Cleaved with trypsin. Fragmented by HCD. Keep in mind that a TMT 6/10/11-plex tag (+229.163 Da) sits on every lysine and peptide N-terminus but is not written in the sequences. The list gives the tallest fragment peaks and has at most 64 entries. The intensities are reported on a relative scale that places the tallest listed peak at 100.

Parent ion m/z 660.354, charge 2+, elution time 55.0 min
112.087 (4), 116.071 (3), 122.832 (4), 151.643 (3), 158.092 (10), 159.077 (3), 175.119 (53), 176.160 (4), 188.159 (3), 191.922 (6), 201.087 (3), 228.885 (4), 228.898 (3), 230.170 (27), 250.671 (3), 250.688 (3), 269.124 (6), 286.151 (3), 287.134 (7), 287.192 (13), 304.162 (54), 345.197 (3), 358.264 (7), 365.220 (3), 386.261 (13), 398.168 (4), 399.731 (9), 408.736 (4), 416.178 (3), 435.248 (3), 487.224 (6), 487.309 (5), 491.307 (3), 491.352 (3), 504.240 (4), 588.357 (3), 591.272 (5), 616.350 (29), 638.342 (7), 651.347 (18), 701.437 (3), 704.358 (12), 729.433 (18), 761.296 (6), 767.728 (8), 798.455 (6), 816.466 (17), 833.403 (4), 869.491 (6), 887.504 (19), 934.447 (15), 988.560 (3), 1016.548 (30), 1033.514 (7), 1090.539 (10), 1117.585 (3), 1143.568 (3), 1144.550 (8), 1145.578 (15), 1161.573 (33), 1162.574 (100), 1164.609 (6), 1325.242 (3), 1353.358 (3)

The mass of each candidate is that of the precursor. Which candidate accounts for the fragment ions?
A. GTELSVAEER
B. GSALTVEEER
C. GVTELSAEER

C fits best.

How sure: high
Peak labels: 112.087 immonium R-NH3; 158.092 y1-NH3; 159.077 internal SA; 175.119 y1; 201.087 internal AE; 230.170 whole tag; 286.151 y2-H2O; 287.134 y2-NH3; 287.192 b1; 304.162 y2; 358.264 a2; 386.261 b2; 416.178 y3-NH3; 487.309 b3; 504.240 y4; 588.357 a4; 591.272 y5; 616.350 b4; 651.347 precursor-H2O++; 701.437 a5; 704.358 y6; 729.433 b5; 798.455 b6-H2O; 816.466 b6; 833.403 y7; 869.491 b7-H2O; 887.504 b7; 934.447 y8; 1016.548 b8; 1033.514 y9; 1145.578 b9